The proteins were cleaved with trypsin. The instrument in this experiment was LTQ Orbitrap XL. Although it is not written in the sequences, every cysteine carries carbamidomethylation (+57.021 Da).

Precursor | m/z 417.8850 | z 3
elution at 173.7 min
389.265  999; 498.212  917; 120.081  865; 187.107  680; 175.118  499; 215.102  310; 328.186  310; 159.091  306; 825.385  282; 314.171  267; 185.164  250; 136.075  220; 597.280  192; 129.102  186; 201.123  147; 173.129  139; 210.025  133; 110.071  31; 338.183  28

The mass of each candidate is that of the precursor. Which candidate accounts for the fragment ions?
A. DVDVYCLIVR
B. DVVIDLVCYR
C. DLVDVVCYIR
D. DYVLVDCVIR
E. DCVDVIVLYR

DVVIDLVCYR, labeled B. Matched ions (b and y): 2 for A, 7 for B, 2 for C, 1 for D and 2 for E.

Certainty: 99%
Fragment matches: 136.075 [imm. Y] | 175.118 [y1] | 187.107 [a2] | 215.102 [b2] | 314.171 [b3] | 328.186 [internal-VID] | 338.183 [y2] | 498.212 [y3] | 597.280 [y4] | 825.385 [y6]